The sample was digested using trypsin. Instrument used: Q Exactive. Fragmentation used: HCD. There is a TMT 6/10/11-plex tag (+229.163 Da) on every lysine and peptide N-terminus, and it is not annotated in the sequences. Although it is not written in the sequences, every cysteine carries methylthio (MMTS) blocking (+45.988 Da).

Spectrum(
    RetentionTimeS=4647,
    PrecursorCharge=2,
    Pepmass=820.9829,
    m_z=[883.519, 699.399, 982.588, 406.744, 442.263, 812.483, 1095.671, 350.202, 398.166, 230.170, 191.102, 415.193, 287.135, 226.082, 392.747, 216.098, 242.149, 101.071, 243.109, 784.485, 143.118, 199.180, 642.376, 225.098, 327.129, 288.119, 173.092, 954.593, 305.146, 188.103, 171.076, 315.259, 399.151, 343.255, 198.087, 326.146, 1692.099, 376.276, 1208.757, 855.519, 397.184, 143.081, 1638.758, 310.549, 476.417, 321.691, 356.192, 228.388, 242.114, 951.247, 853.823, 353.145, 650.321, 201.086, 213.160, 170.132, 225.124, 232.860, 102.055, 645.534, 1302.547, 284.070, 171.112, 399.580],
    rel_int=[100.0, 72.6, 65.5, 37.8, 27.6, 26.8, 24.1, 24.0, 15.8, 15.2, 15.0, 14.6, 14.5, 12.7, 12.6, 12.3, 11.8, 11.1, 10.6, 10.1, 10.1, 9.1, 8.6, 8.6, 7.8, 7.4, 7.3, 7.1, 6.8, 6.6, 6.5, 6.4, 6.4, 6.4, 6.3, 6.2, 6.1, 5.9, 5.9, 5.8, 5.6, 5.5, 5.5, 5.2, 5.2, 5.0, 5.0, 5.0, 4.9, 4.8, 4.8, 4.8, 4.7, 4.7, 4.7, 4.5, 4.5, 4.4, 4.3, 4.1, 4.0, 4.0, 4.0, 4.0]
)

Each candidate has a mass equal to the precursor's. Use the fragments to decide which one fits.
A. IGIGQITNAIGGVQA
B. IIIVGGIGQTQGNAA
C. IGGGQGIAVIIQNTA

It's C: IGGGQGIAVIIQNTA.

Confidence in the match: 99%
Assigned peaks:
191.102,y2
305.146,y3
343.255,b1
642.376,b5
699.399,b6
812.483,b7
883.519,b8
982.588,b9
1095.671,b10
1208.757,b11
173.092,y2-H2O
287.135,y3-H2O
288.119,y3-NH3
415.193,y4-H2O
315.259,a1
784.485,a7
954.593,a9
143.118,internal-GI-CO
171.112,internal-GI
188.103,internal-NT-CO
198.087,internal-NT-H2O
213.160,internal-VI
216.098,internal-NT
242.149,internal-IQ
243.109,internal-QN
356.192,internal-IQN
101.071,Imm-Q
230.170,cleaved tag